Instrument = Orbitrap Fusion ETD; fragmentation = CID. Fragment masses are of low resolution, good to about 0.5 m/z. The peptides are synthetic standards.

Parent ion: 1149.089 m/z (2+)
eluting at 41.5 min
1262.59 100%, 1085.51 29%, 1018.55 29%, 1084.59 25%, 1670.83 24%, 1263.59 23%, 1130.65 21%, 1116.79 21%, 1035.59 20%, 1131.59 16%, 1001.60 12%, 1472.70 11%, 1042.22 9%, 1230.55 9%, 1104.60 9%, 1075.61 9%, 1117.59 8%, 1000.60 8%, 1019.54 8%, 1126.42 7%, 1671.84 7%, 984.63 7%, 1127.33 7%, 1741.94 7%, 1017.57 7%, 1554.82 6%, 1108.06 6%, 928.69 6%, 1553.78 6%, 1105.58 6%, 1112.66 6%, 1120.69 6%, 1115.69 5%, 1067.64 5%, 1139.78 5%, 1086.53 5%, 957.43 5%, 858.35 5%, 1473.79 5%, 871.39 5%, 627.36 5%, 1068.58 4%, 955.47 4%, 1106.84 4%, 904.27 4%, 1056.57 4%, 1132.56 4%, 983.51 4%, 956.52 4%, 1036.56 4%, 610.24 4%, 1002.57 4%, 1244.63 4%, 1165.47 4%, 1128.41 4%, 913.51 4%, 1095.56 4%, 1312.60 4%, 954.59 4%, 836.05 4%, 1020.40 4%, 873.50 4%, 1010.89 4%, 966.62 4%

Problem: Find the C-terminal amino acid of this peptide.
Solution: Glutamate, written E.

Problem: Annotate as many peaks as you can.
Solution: 858.35 is y(8), 1165.47 is y(11), 1262.59 is y(12), 1472.70 is y(14), 1670.83 is y(16), 836.05 is y(16)++, 1741.94 is y(17), 871.39 is y(17)++, 1042.22 is y(20)++, 627.36 is b(6), 1035.59 is b(10), 1075.61 is b(21)++, 1244.63 is y(12)-H2O, 610.24 is b(6)-NH3, 1017.57 is b(10)-H2O, 1018.55 is b(10)-NH3, 1115.69 is b(11)-NH3, 1104.60 is a(11), 1019.54 is b(10)-NH3 13C, 1036.56 is b(10) 13C, 1263.59 is y(12) 13C, 1473.79 is y(14) 13C, 1671.84 is y(16) 13C

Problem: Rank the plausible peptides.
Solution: TLNLNAPTPIPPPITSHAGQEE
Estimated confidence: high

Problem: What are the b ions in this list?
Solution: b6, b10 and b21.